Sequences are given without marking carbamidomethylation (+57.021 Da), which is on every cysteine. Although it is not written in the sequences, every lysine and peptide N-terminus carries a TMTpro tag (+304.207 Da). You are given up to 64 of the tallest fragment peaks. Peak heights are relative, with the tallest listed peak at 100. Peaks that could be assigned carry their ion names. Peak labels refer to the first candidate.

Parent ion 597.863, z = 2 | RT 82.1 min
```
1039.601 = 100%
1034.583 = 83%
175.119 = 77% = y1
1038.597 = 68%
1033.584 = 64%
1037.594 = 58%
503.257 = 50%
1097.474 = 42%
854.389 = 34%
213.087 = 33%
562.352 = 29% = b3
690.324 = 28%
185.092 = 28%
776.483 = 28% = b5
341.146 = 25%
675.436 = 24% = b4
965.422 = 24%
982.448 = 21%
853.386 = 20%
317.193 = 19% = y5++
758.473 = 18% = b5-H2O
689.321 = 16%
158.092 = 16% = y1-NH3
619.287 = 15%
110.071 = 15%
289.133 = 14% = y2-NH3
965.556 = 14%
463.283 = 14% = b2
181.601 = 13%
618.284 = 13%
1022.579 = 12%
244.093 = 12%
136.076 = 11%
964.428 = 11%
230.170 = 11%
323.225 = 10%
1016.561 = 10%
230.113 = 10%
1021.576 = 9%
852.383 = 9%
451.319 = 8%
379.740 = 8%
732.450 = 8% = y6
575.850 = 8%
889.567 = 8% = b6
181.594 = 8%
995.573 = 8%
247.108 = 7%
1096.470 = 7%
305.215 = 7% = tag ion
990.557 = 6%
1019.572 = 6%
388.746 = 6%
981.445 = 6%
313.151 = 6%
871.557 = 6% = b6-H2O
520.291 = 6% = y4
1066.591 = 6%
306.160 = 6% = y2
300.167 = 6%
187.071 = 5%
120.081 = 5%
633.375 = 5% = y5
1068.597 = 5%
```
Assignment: GTVLTLMR, 0.99
Explained intensity: 22%
Bonds covered: 6 of 7
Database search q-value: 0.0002
Source protein: Mitochondrial carnitine/acylcarnitine carrier protein (Slc25a20, Q9Z2Z6)
Organism: Mus musculus
Observed mass: 1193.711 Da
Residues whose order the peaks leave open: G1-T2

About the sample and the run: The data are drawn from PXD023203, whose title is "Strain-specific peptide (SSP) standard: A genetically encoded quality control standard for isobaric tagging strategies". Sample origin: Mus musculus. Proteins were cut into peptides with trypsin. MS/MS on Orbitrap Eclipse, fragmentation by HCD.